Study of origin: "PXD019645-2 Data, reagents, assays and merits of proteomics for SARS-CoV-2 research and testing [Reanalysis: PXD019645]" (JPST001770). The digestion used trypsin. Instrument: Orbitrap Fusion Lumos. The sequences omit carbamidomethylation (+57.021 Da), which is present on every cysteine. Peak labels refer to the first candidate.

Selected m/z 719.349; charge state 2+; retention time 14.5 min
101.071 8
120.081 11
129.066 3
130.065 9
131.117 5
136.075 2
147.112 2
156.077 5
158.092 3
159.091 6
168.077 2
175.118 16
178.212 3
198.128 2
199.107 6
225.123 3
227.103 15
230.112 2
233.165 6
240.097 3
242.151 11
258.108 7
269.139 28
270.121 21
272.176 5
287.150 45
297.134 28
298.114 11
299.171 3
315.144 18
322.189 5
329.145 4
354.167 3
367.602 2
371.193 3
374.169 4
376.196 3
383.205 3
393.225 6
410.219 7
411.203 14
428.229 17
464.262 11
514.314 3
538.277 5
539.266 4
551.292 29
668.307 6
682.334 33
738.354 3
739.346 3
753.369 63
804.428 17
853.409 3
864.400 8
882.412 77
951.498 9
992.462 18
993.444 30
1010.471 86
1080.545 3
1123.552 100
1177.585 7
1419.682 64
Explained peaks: 175.118: y1 +R | 322.189: y2 +F | 393.225: y3 +A | 464.262: y4 +A | 551.292: y5 +S | 682.334: y6 +M | 753.369: y7 +A | 882.412: y8 +E | 1010.471: y9 +Q | 1123.552: y10 +L | 315.144: b2 +QW | 428.229: b3 +L | 158.092: y1-NH3 | 376.196: y3-NH3 | 864.400: y8-H2O | 992.462: y9-H2O | 993.444: y9-NH3 | 297.134: b2-H2O | 298.114: b2-NH3 | 410.219: b3-H2O | 411.203: b3-NH3 | 538.277: b4-H2O | 539.266: b4-NH3 | 668.307: b5-NH3 | 738.354: b6-H2O | 739.346: b6-NH3 | 101.071: a1 | 287.150: a2 | 230.112: int(SAA) | 240.097: int(QE-H2O) | 242.151: int(LQ) | 258.108: int(QE) | 329.145: int(QEA) | 371.193: int(LQE) | 120.081: immonium F | 159.091: immonium W
Proposed sequence: QWLQEAMSAAFR, 0.99
Modifications: none; Molecular formula: C64H96N18O18S; Monoisotopic mass: 1436.6871 Da; Explained intensity: 74%; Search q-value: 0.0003; Observed mass: 1436.683 Da